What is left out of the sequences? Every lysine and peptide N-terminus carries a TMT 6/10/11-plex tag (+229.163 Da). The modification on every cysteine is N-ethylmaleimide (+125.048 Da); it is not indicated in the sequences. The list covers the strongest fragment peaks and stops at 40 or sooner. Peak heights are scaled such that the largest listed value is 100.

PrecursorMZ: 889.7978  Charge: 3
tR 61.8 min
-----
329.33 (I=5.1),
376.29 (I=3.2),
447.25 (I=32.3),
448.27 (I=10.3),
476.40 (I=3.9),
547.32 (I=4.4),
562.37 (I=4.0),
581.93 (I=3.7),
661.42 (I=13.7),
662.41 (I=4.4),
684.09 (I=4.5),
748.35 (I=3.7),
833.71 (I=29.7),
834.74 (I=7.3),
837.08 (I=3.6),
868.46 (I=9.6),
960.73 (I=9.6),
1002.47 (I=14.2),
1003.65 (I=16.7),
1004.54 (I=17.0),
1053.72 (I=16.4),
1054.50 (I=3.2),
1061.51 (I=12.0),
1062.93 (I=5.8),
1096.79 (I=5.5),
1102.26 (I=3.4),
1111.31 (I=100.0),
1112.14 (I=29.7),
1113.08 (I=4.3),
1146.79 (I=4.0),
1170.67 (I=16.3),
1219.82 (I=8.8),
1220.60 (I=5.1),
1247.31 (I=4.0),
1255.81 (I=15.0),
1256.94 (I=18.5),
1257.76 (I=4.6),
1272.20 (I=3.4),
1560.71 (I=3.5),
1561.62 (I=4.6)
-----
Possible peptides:
1) VFANPEDCAGFGKGEN(deam)AK, 98%
PTMs: deamidation on N16
Monoisotopic mass: 2666.3619 Da
Precursor mass error: +3.6 ppm
Intensity explained: 59%
Backbone bonds with an ion: 11 of 17
From protein: Microsomal glutathione S-transferase 1 (Mgst1, Q91VS7)
Position in protein: 43-60
Taxon: Mus musculus
Order not fixed by the main ion series: P5-D7, C8-A9, G10-F11, G12-K13, G14-E15
Ion assignments: [(376.29, "y1"), (447.25, "y2"), (562.37, "y3"), (748.35, "y5"), (581.93, "y7(2+)"), (684.09, "y9(2+)"), (833.71, "y11(2+)"), (1061.51, "y15(2+)"), (1096.79, "y16(2+)"), (329.33, "b1"), (476.40, "b2"), (547.32, "b3"), (661.42, "b4"), (1002.47, "b7"), (960.73, "b13(2+)"), (1053.72, "b15(2+)"), (1111.31, "b16(2+)"), (1146.79, "b17(2+)"), (1102.26, "b16-18(2+)"), (662.41, "b4+i")]

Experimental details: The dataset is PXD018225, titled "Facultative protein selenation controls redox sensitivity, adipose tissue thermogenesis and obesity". Origin (species): Mus musculus. The protease used was trypsin. Peptides were fragmented with CID and the spectra were recorded on LTQ Orbitrap Velos. Fragment tolerance: 0.5 m/z.